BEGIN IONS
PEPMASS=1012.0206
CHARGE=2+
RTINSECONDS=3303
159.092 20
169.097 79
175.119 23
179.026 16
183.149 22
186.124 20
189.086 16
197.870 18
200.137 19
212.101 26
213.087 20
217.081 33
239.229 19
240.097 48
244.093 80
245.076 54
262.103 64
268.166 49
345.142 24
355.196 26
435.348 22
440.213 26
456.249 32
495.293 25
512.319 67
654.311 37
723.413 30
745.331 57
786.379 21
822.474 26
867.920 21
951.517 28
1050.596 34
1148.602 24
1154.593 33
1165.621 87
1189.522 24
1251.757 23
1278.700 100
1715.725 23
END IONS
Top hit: KGVNLPNVEVDLPAVSEQD, 99%
PTMs: none | Theoretical neutral mass: 2022.0269 Da | Backbone bonds with an ion: 9 of 18 | Termini: one end was not made by the enzyme | Residues the ladder does not order: K1-G2, V3-L5, P6-N7, P13-E17, Q18-D19
What each peak is:
- 169.10: b2-NH3
- 186.12: b2
- 189.09: int. SE-CO
- 212.10: int. PN
- 217.08: int. SE
- 244.09: y2-H2O
- 245.08: y2-NH3
- 262.10: y2
- 268.17: b3-NH3
- 345.14: int. SEQ
- 355.20: int. PAVS
- 440.21: int. PNVE
- 495.29: b5-NH3
- 512.32: b5
- 654.31: int. PNVEVD
- 723.41: b7
- 745.33: y7
- 822.47: b8
- 951.52: b9
- 1050.60: b10
- 1148.60: b11-NH3
- 1165.62: b11
- 1278.70: b12

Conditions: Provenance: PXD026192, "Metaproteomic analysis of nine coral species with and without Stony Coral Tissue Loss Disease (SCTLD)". The sample: organism: Dichocoenia stokesii; material: coral nubbin (tissue with skeleton). Digestion enzyme: trypsin. The peptides were measured on Orbitrap Fusion Lumos.